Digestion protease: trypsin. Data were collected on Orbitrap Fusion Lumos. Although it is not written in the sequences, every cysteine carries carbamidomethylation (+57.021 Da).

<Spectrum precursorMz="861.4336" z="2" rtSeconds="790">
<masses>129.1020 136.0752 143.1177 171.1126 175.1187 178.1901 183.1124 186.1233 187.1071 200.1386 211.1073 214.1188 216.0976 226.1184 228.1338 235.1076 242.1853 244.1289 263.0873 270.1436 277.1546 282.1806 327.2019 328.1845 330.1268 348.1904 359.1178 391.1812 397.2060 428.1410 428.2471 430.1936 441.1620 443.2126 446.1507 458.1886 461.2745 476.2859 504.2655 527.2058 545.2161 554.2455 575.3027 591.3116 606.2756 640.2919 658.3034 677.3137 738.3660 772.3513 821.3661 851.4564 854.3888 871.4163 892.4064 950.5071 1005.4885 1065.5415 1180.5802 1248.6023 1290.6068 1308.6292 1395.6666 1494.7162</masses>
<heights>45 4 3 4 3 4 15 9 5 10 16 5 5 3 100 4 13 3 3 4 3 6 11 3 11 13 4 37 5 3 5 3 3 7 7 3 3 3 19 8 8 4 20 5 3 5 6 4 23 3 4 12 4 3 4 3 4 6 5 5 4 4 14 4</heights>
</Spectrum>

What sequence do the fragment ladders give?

Precursor record: m/z 861.4336 | charge 2+ | neutral mass 1720.853 Da.

The y ions, taken from the C-terminus, build up from water plus a proton (19.018):
y2 263.0873: +244.0695 = perhaps D + E, or M(+15.99) + P (order unknown)
y3 391.1812: +128.0939 = K
y4 504.2655: +113.0843 = L/I
y5 575.3027: +71.0372 = A
y6 738.3660: +163.0633 = Y
y7 851.4564: +113.0904 = L/I
y8 950.5071: +99.0507 = V
y9 1065.5415: +115.0344 = D
y10 1180.5802: +115.0387 = D
y11 1308.6292: +128.0490 = Q
y12 1395.6666: +87.0374 = S
y13 1494.7162: +99.0496 = V
From the final y ion to the full peptide (MH+): 227.14 = perhaps A + R, or K + V, or L/I + N, or Q + V (order unknown)

b series, N-terminal residue first, counted from a proton (1.007):
b2 228.1338: +227.1265 = perhaps A + R, or L/I + N, or Q + V (order unknown)
b3 327.2019: +99.0681 = V
b? 772.3513: +445.1494 = an unresolved gap
b? 871.4163: +99.0650 = V

Sequence with mass gaps: <gap 227.1265>VSQDDVLYALK<gap 244.0695>. L stands for leucine or isoleucine, which have the same mass.

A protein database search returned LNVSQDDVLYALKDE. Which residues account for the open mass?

227.1265: LN, 227.127 by calculation
244.0695: DE, 244.070 by calculation
Calculated mass 1720.852 Da; observed 1720.853 Da.

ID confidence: high
Ions assigned:
ion	m/z
b2	228.1338
y3	391.1812
y6	738.3660
y5	575.3027
y4	504.2655
b2-NH3	211.1073
y12	1395.6666
internal-LYA	348.1904
internal-LK	242.1853
y7	851.4564
b3	327.2019
internal-DDV	330.1268
a2	200.1386
internal-NV-CO	186.1233
internal-DDVL	443.2126
internal-SQDD	446.1507
y9	1065.5415
internal-VS	187.1071
y10	1180.5802
internal-NV	214.1188
b6-NH3	640.2919
b4-NH3	397.2060
internal-ALKD	428.2471
internal-SQ	216.0976
b8-NH3	854.3888
internal-YA	235.1076
y11-H2O	1290.6068
y11	1308.6292
immonium Y	136.0752
y13	1494.7162
internal-QDD	359.1178
internal-KD	244.1289
internal-DVL	328.1845
y2	263.0873
y8	950.5071
internal-LY	277.1546
b8	871.4163
internal-VSQD	430.1936
internal-LYAL	461.2745
internal-YALK	476.2859
internal-QDDV	458.1886
b7	772.3513